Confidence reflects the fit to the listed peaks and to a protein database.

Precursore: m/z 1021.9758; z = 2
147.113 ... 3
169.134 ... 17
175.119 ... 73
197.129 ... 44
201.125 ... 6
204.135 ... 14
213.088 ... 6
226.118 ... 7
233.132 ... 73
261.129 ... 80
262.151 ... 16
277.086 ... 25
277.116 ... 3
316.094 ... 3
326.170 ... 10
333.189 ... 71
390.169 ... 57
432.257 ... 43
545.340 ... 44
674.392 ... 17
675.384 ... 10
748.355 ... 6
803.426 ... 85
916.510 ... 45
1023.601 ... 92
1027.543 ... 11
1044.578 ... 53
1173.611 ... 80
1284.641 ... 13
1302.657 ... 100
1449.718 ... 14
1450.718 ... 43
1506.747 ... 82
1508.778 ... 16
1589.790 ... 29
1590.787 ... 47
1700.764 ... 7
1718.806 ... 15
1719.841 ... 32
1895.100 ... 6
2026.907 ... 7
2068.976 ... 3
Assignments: {"175.119": "y1", "197.129": "b2-CH4SO", "233.132": "a2", "261.129": "b2", "262.151": "y2", "277.086": "int. EM(ox)", "326.170": "b3-CH4SO", "333.189": "y3", "390.169": "b3", "432.257": "y4", "545.340": "y5", "803.426": "y7", "916.510": "y8", "1027.543": "y9-NH3", "1044.578": "y9", "1173.611": "y10", "1284.641": "y11-H2O", "1302.657": "y11", "1449.718": "y12", "1506.747": "y13", "1589.790": "y14-CH4SO", "1590.787": "y14-CH4SO iso1"}
Rank 1: M(ox)LEM(ox)GFEEQIEELVASR
Confidence: 99%
PTMs: oxidation on M1 and oxidation on M4
Chemical formula: C86H139N21O32S2
Theoretical neutral mass: 2041.9336 Da
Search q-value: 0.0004
From protein: Probable eukaryotic initiation factor 4A (LMXM_34_3100, E9B6I9)
Measured neutral mass: 2041.937 Da

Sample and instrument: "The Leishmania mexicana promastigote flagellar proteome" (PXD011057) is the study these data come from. Source species: Leishmania mexicana MHOM/GT/2001/U1103. The study defines the protein composition of the Leishmania mexicana promastigote flagellum. Promastigotes were deflagellated by calcium shock and mechanical shearing; isolated flagella and deflagellated cell bodies were each split into detergent-soluble and detergent-insoluble fractions, and the four fractions were compared by label-free spectral index quantitation (SINQ) to find proteins enriched in each. Calcium shock and shearing, sucrose gradient centrifugation, 1% octylglucoside soluble/insoluble split; SDS-PAGE lanes cut into eight gel slices, TCEP/iodoacetamide, PNGase F deglycosylation, trypsin digestion, C18 desalting; Ultimate 3000 RSLCnano coupled to Q Exactive Orbitrap. Sample conditions: run type: fraction series; time: promastigote stage; material: deflagellated cell bodies; extract: detergent-soluble (1% octylglucoside supernatant); fraction: gel slice 3. The digesting enzyme was trypsin. The data come from Q Exactive.